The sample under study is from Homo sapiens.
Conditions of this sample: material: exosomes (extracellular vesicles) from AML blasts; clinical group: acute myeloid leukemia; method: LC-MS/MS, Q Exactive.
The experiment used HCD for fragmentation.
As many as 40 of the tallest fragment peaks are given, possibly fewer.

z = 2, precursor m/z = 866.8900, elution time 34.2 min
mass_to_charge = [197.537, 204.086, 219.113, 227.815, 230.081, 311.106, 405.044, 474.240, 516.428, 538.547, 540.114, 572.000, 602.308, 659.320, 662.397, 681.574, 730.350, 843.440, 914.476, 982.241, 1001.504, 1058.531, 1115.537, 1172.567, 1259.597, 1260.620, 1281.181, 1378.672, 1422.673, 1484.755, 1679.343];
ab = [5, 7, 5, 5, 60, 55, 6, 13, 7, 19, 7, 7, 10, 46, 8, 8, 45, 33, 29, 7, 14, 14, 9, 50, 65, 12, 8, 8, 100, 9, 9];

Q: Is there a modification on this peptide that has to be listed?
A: Yes, this peptide has oxidation on M2.

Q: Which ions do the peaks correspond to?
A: {"311.106": "b2", "474.240": "y6", "602.308": "y8", "659.320": "y9", "730.350": "y10", "843.440": "y11", "914.476": "y12", "1001.504": "y13", "1058.531": "y14", "1115.537": "y15", "1172.567": "y16", "1259.597": "y17", "1422.673": "y18"}

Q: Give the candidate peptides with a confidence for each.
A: YM[+15.9949]YSGGGSALAGGAGGGAGR
Assignment confidence: very high, 99%
Lower-ranked matches: -

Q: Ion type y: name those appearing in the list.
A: y6, y8, y9, y10, y11, y12, y13, y14, y15, y16, y17 and y18.